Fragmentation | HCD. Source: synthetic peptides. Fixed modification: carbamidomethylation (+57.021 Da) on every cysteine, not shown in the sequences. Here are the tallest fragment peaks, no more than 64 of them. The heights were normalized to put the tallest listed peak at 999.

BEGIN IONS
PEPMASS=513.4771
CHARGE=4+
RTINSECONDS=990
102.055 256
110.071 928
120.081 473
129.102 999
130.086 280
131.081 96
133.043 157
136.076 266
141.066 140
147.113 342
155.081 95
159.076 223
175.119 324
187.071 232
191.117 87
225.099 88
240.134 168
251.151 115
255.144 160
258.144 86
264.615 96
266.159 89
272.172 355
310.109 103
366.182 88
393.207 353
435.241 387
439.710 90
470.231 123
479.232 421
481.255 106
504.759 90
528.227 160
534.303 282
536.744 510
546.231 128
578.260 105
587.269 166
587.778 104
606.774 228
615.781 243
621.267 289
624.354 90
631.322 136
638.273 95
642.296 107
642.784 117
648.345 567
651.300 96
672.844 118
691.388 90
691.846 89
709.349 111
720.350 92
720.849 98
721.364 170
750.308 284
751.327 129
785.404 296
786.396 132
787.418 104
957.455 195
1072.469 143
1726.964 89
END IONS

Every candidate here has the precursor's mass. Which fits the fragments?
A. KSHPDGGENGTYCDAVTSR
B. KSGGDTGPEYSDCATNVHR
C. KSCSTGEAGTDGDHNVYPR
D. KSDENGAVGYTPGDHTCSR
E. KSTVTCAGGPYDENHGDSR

C, which is KSCSTGEAGTDGDHNVYPR. How many b and y ions match? 3 for A, 1 for B, 16 for C, 1 for D and 1 for E.

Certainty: 99%
Labelled peaks: 102.055 [imm E]; 110.071 [imm H]; 131.081 [TG-CO internal]; 133.043 [imm C(cam)]; 136.076 [imm Y]; 141.066 [TG-H2O internal]; 159.076 [TG internal]; 175.119 [y1]; 187.071 [GE internal]; 255.144 [y2-NH3]; 272.172 [y2]; 393.207 [y6(2+)]; 435.241 [y3]; 470.231 [y8-H2O(2+)]; 479.232 [y8(2+)]; 528.227 [y9-NH3(2+)]; 534.303 [y4]; 536.744 [y9(2+)]; 546.231 [b5-H2O]; 578.260 [y10-H2O(2+)]; 587.269 [y10(2+)]; 606.774 [y11-H2O(2+)]; 615.781 [y11(2+)]; 621.267 [b6]; 631.322 [y5-NH3]; 642.296 [y12-H2O(2+)]; 642.784 [y12-NH3(2+)]; 648.345 [y5]; 651.300 [y12(2+)]; 750.308 [b7]; 785.404 [y6]; 957.455 [y8]; 1072.469 [y9]